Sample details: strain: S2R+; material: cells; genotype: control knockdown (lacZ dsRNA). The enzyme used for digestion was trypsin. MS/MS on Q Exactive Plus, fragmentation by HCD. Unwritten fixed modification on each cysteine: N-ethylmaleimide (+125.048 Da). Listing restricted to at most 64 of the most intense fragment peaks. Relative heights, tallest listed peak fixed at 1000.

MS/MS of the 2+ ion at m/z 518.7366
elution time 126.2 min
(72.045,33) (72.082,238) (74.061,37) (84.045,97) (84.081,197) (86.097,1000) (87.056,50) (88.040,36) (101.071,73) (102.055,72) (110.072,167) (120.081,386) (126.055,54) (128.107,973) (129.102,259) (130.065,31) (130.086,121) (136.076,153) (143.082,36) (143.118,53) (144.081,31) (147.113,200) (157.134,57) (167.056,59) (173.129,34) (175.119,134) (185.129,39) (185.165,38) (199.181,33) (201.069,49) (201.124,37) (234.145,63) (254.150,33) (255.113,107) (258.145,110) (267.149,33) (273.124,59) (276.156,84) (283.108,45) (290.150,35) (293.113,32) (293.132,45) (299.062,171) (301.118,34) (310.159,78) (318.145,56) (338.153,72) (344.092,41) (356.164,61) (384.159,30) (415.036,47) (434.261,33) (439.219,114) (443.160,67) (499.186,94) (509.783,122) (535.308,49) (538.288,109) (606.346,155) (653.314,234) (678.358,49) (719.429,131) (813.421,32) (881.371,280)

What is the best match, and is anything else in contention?
[+42.0106]-LCDVYEK
How sure: very likely, 90%

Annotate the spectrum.
86.10 is immonium L/I | 128.11 is a1 | 881.37 is y6 | 129.10 is y1-18 | 72.08 is immonium V | 653.31 is y5 | 147.11 is y1 | 84.08 is immonium K-17 | 136.08 is immonium Y | 130.09 is y1-17 | 439.22 is y3 | 258.15 is y2-18 | 538.29 is y4 | 84.05 is immonium E-18 | 499.19 is b3 | 276.16 is y2 | 102.06 is immonium E | 443.16 is internal CDV | 356.16 is a2 | 344.09 is internal CD | 88.04 is immonium D | 293.11 is internal YE | 384.16 is b2

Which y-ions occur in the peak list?
y1, y2, y3, y4, y5 and y6.

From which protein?
FACT complex subunit spt16 (dre4, Q8IRG6), residues 323 to 329.

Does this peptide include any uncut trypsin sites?
Zero missed sites.